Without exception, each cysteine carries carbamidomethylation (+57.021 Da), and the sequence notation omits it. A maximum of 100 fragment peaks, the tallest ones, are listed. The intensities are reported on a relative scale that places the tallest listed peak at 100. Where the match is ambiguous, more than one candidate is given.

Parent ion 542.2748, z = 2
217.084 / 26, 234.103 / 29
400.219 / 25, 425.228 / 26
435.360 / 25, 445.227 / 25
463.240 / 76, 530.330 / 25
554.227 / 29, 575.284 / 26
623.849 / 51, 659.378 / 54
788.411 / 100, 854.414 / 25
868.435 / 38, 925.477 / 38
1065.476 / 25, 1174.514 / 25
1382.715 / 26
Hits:
#1 GTHEELLER, 0.99
Elemental formula: C45H74N14O17; Monoisotopic mass: 1082.5356 Da; Mass error: -0.5 ppm; Matched intensity: 50%; Protein match: Bile salt export pump (Abcb11, Q9QY30); Precursor neutral mass: 1082.535 Da
Assigned peaks: 400.219 -> y3-NH3; 463.240 -> y7²⁺; 530.330 -> y4; 554.227 -> b5; 659.378 -> y5; 788.411 -> y6; 925.477 -> y7

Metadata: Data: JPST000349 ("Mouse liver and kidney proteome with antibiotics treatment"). The material is from Mus musculus. The study asks how dysbiosis (altered gut flora, for example after antibiotic treatment) changes protein levels in mouse liver and kidney, focusing on drug-metabolizing enzymes and transporters relevant to pharmacokinetics. Sample conditions: material: liver. The digest was prepared with trypsin. Which instrument? TripleTOF 5600.